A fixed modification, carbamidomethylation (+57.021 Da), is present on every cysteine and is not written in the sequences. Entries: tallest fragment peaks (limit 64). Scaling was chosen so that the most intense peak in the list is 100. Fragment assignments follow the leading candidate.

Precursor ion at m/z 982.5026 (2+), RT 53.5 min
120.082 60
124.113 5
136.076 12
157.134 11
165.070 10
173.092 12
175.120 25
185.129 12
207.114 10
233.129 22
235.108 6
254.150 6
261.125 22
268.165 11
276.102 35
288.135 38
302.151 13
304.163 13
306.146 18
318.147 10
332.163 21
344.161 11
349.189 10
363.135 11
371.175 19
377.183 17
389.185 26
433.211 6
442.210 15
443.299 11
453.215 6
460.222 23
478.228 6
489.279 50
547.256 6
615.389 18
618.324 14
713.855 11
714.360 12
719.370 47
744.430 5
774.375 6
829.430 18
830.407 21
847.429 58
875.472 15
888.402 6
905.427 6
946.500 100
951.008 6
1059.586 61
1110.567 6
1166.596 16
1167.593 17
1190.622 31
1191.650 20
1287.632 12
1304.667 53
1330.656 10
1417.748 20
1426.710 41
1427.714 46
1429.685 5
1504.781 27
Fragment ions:
y1	175.120
y2	304.163
y4	489.279
y5	618.324
y6	719.370
y7	847.429
y8	946.500
y9	1059.586
y10	1190.622
y11	1304.667
y12	1417.748
y13	1504.781
b2	185.129
b3	332.163
b4	460.222
b5	547.256
b7	774.375
b8	905.427
y7-NH3	830.407
y11-NH3	1287.632
b3-CH4SO	268.165
b4-H2O	442.210
b8-NH3	888.402
a2	157.134
internal-M[Oxidation]Q	276.102
internal-M[Oxidation]QS	363.135
internal-LM[Oxidation]Q	389.185
Peptide call: ALM[Oxidation]QSLNMLVQTEGKER
Confidence in the match: confident
Modified residues: oxidation on M3
Chemical formula: C81H142N24O28S2
Precursor mass error: +2.0 ppm
Share of listed intensity explained: 55%
Bond coverage: 14 of 16
Taxon: Homo sapiens

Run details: Source organism: Homo sapiens. Digestion protease: trypsin. Fragmentation by HCD.